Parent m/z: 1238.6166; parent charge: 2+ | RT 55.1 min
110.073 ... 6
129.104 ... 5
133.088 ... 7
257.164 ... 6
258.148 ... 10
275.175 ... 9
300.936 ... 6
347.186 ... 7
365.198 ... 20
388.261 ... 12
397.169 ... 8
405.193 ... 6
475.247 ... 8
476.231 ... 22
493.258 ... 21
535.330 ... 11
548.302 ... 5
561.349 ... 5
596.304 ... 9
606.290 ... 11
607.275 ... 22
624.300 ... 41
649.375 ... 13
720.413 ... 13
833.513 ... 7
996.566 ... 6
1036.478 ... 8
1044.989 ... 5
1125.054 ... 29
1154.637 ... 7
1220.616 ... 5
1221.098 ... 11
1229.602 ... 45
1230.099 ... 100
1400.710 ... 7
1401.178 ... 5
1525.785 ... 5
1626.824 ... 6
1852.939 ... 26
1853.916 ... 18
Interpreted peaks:
110.073 → Imm-H
129.104 → y(1)-H2O
257.164 → y(2)-H2O
258.148 → y(2)-NH3
275.175 → y(2)
347.186 → b(3)-H2O
365.198 → b(3)
388.261 → y(3)
397.169 → internal-HGAM
405.193 → b(4)-NH3
475.247 → b(5)-H2O
476.231 → b(5)-NH3
493.258 → b(5)
535.330 → y(4)
596.304 → a(6)
606.290 → b(6)-H2O
607.275 → b(6)-NH3
624.300 → b(6)
649.375 → y(5)
720.413 → y(6)
996.566 → y(8)
1036.478 → b(20)-NH3 2+
1044.989 → b(20) 2+
1125.054 → y(21) 2+
1154.637 → y(10)
1229.602 → parent-H2O 2+
1230.099 → parent-NH3 2+
1525.785 → y(14)
1626.824 → y(15)
1852.939 → y(17)
Proposed peptide: QVHGAMPETGENAGTYLANFLQK
Estimated probability: 99%
PTMs: none
Theoretical neutral mass: 2475.1853 Da
Share of listed intensity explained: 87%
Bond coverage: 13 of 22
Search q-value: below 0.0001
Residues the ladder does not order: Q1-V2, G4-A5, P7-E8, G10-A13, G14-T15, Y16-L17, Q22-K23

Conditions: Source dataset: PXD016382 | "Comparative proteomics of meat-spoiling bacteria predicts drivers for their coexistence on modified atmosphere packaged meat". Recorded for this sample: material: bacterial cells; medium: meat simulation medium; time: exponential growth phase. Digested with trypsin. Instrument: Q Exactive HF-X (fragmentation by HCD).